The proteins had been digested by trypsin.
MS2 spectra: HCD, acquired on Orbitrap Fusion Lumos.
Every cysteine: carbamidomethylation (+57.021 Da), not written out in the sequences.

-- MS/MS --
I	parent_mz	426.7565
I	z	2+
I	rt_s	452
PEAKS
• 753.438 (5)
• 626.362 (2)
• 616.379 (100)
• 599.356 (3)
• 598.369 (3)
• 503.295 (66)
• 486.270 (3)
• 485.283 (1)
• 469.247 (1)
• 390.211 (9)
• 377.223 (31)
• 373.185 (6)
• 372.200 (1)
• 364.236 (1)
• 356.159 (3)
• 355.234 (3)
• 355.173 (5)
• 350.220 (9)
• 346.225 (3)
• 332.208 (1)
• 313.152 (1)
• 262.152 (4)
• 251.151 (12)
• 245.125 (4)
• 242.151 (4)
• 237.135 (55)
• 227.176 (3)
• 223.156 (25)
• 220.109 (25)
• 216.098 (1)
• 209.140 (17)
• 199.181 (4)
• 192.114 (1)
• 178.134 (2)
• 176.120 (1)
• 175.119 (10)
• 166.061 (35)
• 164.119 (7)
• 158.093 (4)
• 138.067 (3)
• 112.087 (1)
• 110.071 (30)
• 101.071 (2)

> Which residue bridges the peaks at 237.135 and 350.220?
Taking the difference yields 113.085, in agreement with leucine or isoleucine (L/I), residue mass 113.084.

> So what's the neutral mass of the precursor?
Result 851.498 Da; calc: (m/z − 1.00728) × 2.

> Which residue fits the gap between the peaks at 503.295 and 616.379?
Difference 113.084, in line with leucine or isoleucine (L/I) (residue mass 113.084).

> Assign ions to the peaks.
616.379 -> y5, 503.295 -> y4, 237.135 -> b2, 377.223 -> y6^2, 110.071 -> immonium H, 223.156 -> int HI-CO, 209.140 -> a2, 251.151 -> int HI, 175.119 -> y1, 390.211 -> y3, 350.220 -> b3, 373.185 -> y3-NH3, 753.438 -> y6, 262.152 -> y2, 242.151 -> int IQ, 199.181 -> int II-CO, 158.093 -> y1-NH3, 245.125 -> y2-NH3, 599.356 -> y5-NH3, 355.234 -> int IIQ, 486.270 -> y4-NH3, 598.369 -> y5-H2O, 227.176 -> int II, 101.071 -> immonium Q, 485.283 -> y4-H2O, 372.200 -> y3-H2O, 112.087 -> immonium R-NH3, 364.236 -> int HII, 332.208 -> b3-H2O, 216.098 -> int QS

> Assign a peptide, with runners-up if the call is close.
VHIIQSR (0.99)